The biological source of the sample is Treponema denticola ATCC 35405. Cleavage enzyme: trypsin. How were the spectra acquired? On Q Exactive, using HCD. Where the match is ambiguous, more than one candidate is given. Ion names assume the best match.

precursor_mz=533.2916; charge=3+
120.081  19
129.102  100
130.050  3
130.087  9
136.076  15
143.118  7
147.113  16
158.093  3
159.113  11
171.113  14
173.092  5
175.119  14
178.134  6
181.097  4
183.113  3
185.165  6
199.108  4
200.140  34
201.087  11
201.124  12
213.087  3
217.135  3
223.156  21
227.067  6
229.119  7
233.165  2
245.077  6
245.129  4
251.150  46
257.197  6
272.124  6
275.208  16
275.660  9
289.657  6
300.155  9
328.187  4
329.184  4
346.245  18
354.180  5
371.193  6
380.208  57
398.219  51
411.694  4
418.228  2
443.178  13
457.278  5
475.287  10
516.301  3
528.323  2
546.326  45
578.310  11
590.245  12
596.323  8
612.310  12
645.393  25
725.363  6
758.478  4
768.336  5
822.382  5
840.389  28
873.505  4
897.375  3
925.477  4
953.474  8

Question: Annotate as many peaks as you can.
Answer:
- y_1, 147.113
- y_2, 275.208
- y_3, 346.245
- y_4, 475.287
- y_5, 546.326
- y_6, 645.393
- y_7, 758.478
- y_8, 873.505
- b_2, 251.150
- b_3, 398.219
- b_5, 596.323
- b_6, 725.363
- b_7, 840.389
- b_8, 953.474
- y_1-H2O, 129.102
- y_1-NH3, 130.087
- y_2-H2O, 257.197
- y_4-H2O, 457.278
- b_3-H2O, 380.208
- b_5-H2O, 578.310
- b_5-H2O^2+, 289.657
- b_6-H2O^2+, 354.180
- b_7-H2O, 822.382
- b_7-H2O^2+, 411.694
- a_2, 223.156
- a_8, 925.477
- int(VA-CO), 143.118
- int(VA), 171.113
- int(AE-CO), 173.092
- int(PT-H2O), 181.097
- int(PT), 199.108
- int(AK), 200.140
- int(AE), 201.087
- int(DL-CO), 201.124
- int(FP-CO), 217.135
- int(ED-H2O), 227.067
- int(DL), 229.119
- int(ED), 245.077
- int(FP), 245.129
- int(AEA), 272.124
- int(VAE), 300.155
- int(DLV), 328.187
- int(EAK), 329.184
- int(VAEA), 371.193
- int(PTED), 443.178
- Imm-F, 120.081

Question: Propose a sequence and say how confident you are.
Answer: HLFPTEDLVAEAKK (prob. 0.99)

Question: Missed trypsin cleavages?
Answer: Uncut after K13; total 1.

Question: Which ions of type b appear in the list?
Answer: b2, b3, b5, b6, b7 and b8.

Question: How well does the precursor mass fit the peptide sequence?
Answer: Compared with the calculated m/z (533.2910), the error amounts to +1.1 ppm.